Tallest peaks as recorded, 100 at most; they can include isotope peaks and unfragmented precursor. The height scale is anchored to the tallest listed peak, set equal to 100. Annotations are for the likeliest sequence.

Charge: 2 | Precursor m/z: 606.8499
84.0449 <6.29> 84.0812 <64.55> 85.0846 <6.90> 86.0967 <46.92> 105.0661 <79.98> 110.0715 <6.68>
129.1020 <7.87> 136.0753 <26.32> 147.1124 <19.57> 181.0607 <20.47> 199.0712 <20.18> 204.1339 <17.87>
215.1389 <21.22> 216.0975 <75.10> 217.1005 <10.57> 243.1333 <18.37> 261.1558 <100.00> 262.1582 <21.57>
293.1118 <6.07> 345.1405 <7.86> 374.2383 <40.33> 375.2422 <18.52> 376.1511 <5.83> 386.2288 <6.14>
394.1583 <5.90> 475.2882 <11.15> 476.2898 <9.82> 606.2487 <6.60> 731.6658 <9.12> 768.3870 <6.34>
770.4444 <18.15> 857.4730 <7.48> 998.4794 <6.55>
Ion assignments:
147.11: y1
261.16: y2
770.44: y6
857.47: y7
243.13: b2
129.10: y1-H2O
215.14: a2
84.04: imm(E-H2O)
84.08: imm(K-NH3)
86.10: imm(L/I)
85.08: imm(K-NH3) iso1
262.16: y2 iso1
Rank 1: ELLSPGIK(gg)NK - secure
Modified residues: a diglycine remnant of ubiquitin on K8 | Formula: C53H93N15O17 | Bond coverage: 5 of 9 | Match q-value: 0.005 | Source protein: Ubiquitin carboxyl-terminal hydrolase 10 (Usp10, P52479) | Residues: 709-718 | Protein's organism: Mus musculus | Precursor neutral mass: 1211.685 Da | Stretches of unproven order: E1-L2, P5-K8

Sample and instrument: Taxonomy: Mus musculus. Sample details: material: macrophages; treatment: lipopolysaccharide; extract: K-ε-GG ubiquitin remnant peptide enrichment. Proteins were cut into peptides with trypsin. Acquisition details: instrument Q Exactive, fragmentation HCD.